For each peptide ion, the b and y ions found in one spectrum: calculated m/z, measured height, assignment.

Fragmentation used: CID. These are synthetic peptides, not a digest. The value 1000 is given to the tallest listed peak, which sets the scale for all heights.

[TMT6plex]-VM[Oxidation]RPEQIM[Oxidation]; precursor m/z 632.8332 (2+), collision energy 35
mz[279.137]=91 <y2>|mz[329.239]=136 <b1>|mz[429.739]=182 <b5^2>|mz[468.717]=91 <y7^2>|mz[476.274]=91 <b2>|mz[493.768]=227 <b6^2>
mz[536.238]=364 <y4>|mz[550.310]=1000 <b7^2>|mz[789.392]=45 <y6>|mz[858.471]=136 <b5>|mz[936.428]=136 <y7>|mz[986.529]=45 <b6>
mz[1099.613]=45 <b7>

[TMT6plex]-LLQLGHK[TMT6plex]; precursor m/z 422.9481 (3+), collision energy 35
mz[188.642]=13 <y1^2>|mz[257.171]=934 <y2^2>|mz[285.682]=355 <y3^2>|mz[342.224]=211 <y4^2>|mz[343.254]=342 <b1>|mz[376.276]=1000 <y1>
mz[406.253]=53 <y5^2>|mz[446.284]=290 <b6^2>|mz[456.338]=303 <b2>|mz[462.795]=26 <y6^2>|mz[513.335]=474 <y2>|mz[570.356]=460 <y3>
mz[584.397]=710 <b3>|mz[683.440]=79 <y4>|mz[697.481]=211 <b4>|mz[754.502]=487 <b5>

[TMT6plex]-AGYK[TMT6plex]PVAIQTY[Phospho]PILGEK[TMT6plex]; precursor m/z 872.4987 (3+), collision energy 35
mz[301.207]=80 <b1>|mz[338.216]=10 <y4^2>|mz[358.229]=40 <b2>|mz[376.276]=410 <y1>|mz[439.779]=270 <b4^2>|mz[443.284]=70 <y6^2>
mz[488.305]=40 <b5^2>|mz[505.318]=110 <y2>|mz[521.292]=50 <b3>|mz[537.839]=370 <b6^2>|mz[562.340]=630 <y3>|mz[564.799]=50 <y7^2>
mz[573.358]=800 <b7^2>|mz[615.323]=20 <y8^2>|mz[629.900]=880 <b8^2>|mz[675.424]=450 <y4>|mz[679.352]=30 <y9^2>|mz[693.929]=590 <b9^2>
mz[735.894]=350 <y10^2>|mz[744.453]=590 <b10^2>|mz[771.413]=80 <y11^2>|mz[788.508]=110 <y5>|mz[820.947]=240 <y12^2>|mz[865.968]=10 <b11^2>
mz[878.550]=180 <b4>|mz[885.561]=1000 <y6>|mz[914.494]=70 <b12^2>|mz[971.036]=280 <b13^2>|mz[975.603]=30 <b5>|mz[1027.578]=180 <b14^2>
mz[1048.102]=90 <y14^2>|mz[1056.089]=20 <b15^2>|mz[1074.671]=130 <b6>|mz[1120.610]=190 <b16^2>|mz[1128.590]=180 <y7>|mz[1129.634]=130 <y15^2>
mz[1145.708]=170 <b7>|mz[1158.144]=70 <y16^2>|mz[1229.638]=510 <y8>|mz[1258.792]=230 <b8>|mz[1386.851]=150 <b9>|mz[1470.781]=90 <y10>
mz[1487.899]=30 <b10>|mz[1541.818]=60 <y11>|mz[1730.928]=20 <b11>|mz[1737.939]=30 <y13>

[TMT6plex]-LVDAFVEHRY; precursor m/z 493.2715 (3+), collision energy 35
mz[182.081]=10 <y1>|mz[238.124]=130 <y3^2>|mz[302.646]=50 <y4^2>|mz[338.182]=130 <y2>|mz[343.254]=20 <b1>|mz[352.180]=370 <y5^2>
mz[425.714]=130 <y6^2>|mz[442.323]=40 <b2>|mz[461.233]=970 <y7^2>|mz[475.241]=640 <y3>|mz[518.746]=10 <y8^2>|mz[557.350]=680 <b3>
mz[568.280]=20 <y9^2>|mz[570.816]=70 <b8^2>|mz[604.284]=1000 <y4>|mz[628.387]=810 <b4>|mz[648.867]=30 <b9^2>|mz[703.352]=480 <y5>
mz[775.455]=840 <b5>|mz[850.421]=30 <y6>|mz[874.524]=90 <b6>|mz[1003.566]=60 <b7>

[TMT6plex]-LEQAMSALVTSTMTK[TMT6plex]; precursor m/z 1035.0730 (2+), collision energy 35
mz[343.254]=123 <b1>|mz[376.276]=456 <y1>|mz[472.297]=333 <b2>|mz[477.323]=105 <y2>|mz[555.326]=18 <y8^2>|mz[600.355]=404 <b3>
mz[608.364]=123 <y3>|mz[634.360]=35 <y10^2>|mz[671.393]=526 <b4>|mz[699.880]=88 <y11^2>|mz[709.412]=316 <y4>|mz[735.399]=53 <y12^2>
mz[796.444]=404 <y5>|mz[799.428]=88 <y13^2>|mz[802.433]=386 <b5>|mz[863.949]=53 <y14^2>|mz[889.465]=421 <b6>|mz[897.491]=1000 <y6>
mz[960.502]=790 <b7>|mz[996.560]=579 <y7>|mz[1073.586]=544 <b8>|mz[1109.644]=421 <y8>|mz[1172.655]=772 <b9>|mz[1180.681]=404 <y9>
mz[1267.713]=456 <y10>|mz[1273.702]=158 <b10>|mz[1360.734]=53 <b11>|mz[1398.753]=421 <y11>|mz[1469.791]=158 <y12>|mz[1592.823]=35 <b13>
mz[1597.849]=211 <y13>|mz[1693.870]=175 <b14>|mz[1726.892]=123 <y14>

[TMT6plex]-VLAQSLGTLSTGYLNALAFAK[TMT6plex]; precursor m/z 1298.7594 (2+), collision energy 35
mz[376.276]=1000 <y1>|mz[442.323]=400 <b2>|mz[447.313]=600 <y2>|mz[513.360]=400 <b3>|mz[594.381]=600 <y3>|mz[641.418]=400 <b4>
mz[665.418]=600 <y4>|mz[699.403]=200 <y11^2>|mz[728.450]=600 <b5>|mz[778.502]=200 <y5>|mz[799.461]=200 <y13^2>|mz[841.534]=600 <b6>
mz[849.540]=400 <y6>|mz[898.556]=600 <b7>|mz[935.038]=400 <y16^2>|mz[963.582]=800 <y7>|mz[999.604]=800 <b8>|mz[1042.583]=400 <y18^2>
mz[1076.667]=600 <y8>|mz[1078.102]=600 <y19^2>|mz[1112.688]=800 <b9>|mz[1134.644]=1000 <y20^2>|mz[1199.720]=1000 <b10>|mz[1239.730]=800 <y9>
mz[1397.799]=600 <y11>|mz[1484.831]=800 <y12>|mz[1520.852]=200 <b13>|mz[1597.915]=400 <y13>|mz[1698.963]=200 <y14>|mz[1755.984]=600 <y15>

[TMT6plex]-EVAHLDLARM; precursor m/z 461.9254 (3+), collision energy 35
mz[306.159]=10 <y2>|mz[333.692]=1000 <b4^2>|mz[359.213]=90 <b1>|mz[377.197]=130 <y3>|mz[390.234]=150 <b5^2>|mz[428.229]=160 <y7^2>
mz[447.748]=470 <b6^2>|mz[490.281]=270 <y4>|mz[504.290]=60 <b7^2>|mz[513.282]=30 <y9^2>|mz[529.318]=670 <b3>|mz[539.808]=10 <b8^2>
mz[605.308]=680 <y5>|mz[617.859]=10 <b9^2>|mz[666.377]=190 <b4>|mz[718.392]=480 <y6>

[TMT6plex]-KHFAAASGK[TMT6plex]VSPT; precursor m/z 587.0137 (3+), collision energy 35
mz[217.118]=180 <y2>|mz[248.166]=140 <b2^2>|mz[304.150]=60 <y3>|mz[321.700]=260 <b3^2>|mz[357.218]=220 <b4^2>|mz[358.265]=80 <b1>
mz[392.737]=340 <b5^2>|mz[403.219]=20 <y4>|mz[428.256]=500 <b6^2>|mz[452.769]=500 <y7^2>|mz[471.772]=360 <b7^2>|mz[488.287]=60 <y8^2>
mz[495.324]=140 <b2>|mz[500.282]=120 <b8^2>|mz[523.806]=60 <y9^2>|mz[559.324]=920 <y10^2>|mz[632.859]=20 <y11^2>|mz[642.393]=40 <b3>
mz[678.911]=200 <b9^2>|mz[701.388]=40 <y12^2>|mz[713.430]=60 <b4>|mz[728.445]=440 <b10^2>|mz[760.477]=80 <y5>|mz[771.961]=1000 <b11^2>
mz[784.467]=40 <b5>|mz[817.498]=180 <y6>|mz[820.488]=20 <b12^2>|mz[855.504]=20 <b6>|mz[904.530]=180 <y7>|mz[942.536]=80 <b7>
mz[975.567]=80 <y8>|mz[999.557]=20 <b8>|mz[1046.604]=60 <y9>|mz[1117.641]=20 <y10>

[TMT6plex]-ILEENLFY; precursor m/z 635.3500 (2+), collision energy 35
mz[329.150]=293 <y2>|mz[585.381]=24 <b3>|mz[714.424]=24 <b4>|mz[828.466]=171 <b5>|mz[941.551]=1000 <b6>|mz[1088.619]=122 <b7>